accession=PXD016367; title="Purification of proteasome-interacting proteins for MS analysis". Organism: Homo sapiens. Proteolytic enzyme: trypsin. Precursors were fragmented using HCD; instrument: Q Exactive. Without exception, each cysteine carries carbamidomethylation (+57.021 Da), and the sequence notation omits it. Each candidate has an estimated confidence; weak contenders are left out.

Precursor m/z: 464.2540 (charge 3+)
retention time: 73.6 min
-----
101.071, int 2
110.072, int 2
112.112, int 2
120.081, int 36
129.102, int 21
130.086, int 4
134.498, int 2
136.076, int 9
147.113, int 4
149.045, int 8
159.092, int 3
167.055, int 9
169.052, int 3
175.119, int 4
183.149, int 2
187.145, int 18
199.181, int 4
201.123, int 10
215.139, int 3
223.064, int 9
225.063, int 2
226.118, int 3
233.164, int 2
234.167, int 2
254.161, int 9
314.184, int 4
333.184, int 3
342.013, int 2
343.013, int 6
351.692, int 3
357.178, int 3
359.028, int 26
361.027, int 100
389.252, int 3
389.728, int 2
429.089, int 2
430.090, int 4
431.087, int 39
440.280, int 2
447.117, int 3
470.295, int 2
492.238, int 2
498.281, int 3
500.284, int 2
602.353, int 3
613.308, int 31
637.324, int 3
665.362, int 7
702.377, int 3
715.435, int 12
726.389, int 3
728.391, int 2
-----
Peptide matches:
1. (+26.02)-RAPFDLFENKK (medium, 80%)
Measured neutral mass: 1389.740 Da
Peak annotations: 120.081 is imm(F) | 613.308 is b5 | 129.102 is y1-H2O | 254.161 is b2 | 665.362 is y5 | 130.086 is y1-NH3 | 147.113 is y1 | 498.281 is b4 | 333.184 is y5++ | 726.389 is b6 | 389.252 is y3 | 389.728 is y6++ | 500.284 is y4-H2O